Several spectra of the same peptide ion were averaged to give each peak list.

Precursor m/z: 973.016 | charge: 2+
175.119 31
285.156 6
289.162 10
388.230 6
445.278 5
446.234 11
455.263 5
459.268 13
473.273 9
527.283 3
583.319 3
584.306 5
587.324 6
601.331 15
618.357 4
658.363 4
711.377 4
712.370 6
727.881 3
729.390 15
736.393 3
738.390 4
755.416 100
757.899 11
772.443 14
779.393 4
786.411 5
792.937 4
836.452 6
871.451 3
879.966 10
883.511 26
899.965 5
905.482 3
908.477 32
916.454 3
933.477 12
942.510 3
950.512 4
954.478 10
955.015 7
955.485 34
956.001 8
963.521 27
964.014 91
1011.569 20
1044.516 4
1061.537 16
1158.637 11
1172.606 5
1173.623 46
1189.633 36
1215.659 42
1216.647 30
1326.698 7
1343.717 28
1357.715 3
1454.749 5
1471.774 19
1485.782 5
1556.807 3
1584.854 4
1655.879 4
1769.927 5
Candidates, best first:
1. KGSSLQQGFQ[Deamidated]KPAQAVNR (favoured, 80%)
2. KGSSLQ[Deamidated]QGFQKPAQAVNR (outside chance, 10%)
3. KGSSLQQ[Deamidated]GFQKPAQAVNR (outside chance, 5%)
Positional isomers that this scan does not fully resolve.
Peak identities (first sequence): y1 (175.119), y2 (289.162), y3 (388.230), y4 (459.268), y5 (587.324), y6 (658.363), y7 (755.416), y8 (883.511), y11 (1216.647), b5 (473.273), b6 (601.331), b7 (729.390), b8 (786.411), b9 (933.477), y7-NH3 (738.390), y16-H2O++ (871.451), y17-H2O++ (899.965), b5-H2O (455.263), b6-H2O (583.319), b6-NH3 (584.306), b7-H2O (711.377), b7-NH3 (712.370), b9-NH3 (916.454), b10-H2O (1044.516), b11-H2O (1172.606), a5 (445.278), a9 (905.482), prec-H2O++ (964.014), int AVN (285.156)

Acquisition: The sample material stems from Escherichia coli. The method of fragmentation was HCD.